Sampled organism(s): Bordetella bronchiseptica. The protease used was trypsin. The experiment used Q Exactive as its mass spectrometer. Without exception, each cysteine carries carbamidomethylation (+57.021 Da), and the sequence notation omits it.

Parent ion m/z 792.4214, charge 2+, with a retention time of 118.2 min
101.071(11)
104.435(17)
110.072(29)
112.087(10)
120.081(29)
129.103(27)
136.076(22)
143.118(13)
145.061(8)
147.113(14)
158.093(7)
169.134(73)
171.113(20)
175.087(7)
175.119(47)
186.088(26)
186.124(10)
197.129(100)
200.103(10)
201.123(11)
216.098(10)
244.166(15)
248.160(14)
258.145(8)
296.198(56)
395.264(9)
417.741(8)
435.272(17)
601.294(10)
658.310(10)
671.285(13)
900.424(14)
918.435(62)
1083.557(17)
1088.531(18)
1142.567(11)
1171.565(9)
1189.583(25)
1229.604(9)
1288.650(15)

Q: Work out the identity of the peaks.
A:
* 147.113 = y1 +K
* 248.160 = y2 +T
* 601.294 = y5 +HTD
* 658.310 = y6 +G
* 918.435 = y8 +PY
* 1088.531 = y10 +GL
* 1189.583 = y11 +T
* 1288.650 = y12 +V
* 197.129 = b2 +VP
* 296.198 = b3 +V
* 395.264 = b4 +V
* 129.103 = y1-18
* 900.424 = y8-18
* 1171.565 = y11-18
* 169.134 = a2
* 143.118 = int GL-28
* 171.113 = int GL
* 201.123 = int VT
* 258.145 = int VTG
* 110.072 = H immonium
* 136.076 = Y immonium

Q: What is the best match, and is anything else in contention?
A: VPVVTGLPYGHTDTK (very high, 99%)

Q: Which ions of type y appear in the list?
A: y1, y2, y5, y6, y8, y10, y11 and y12.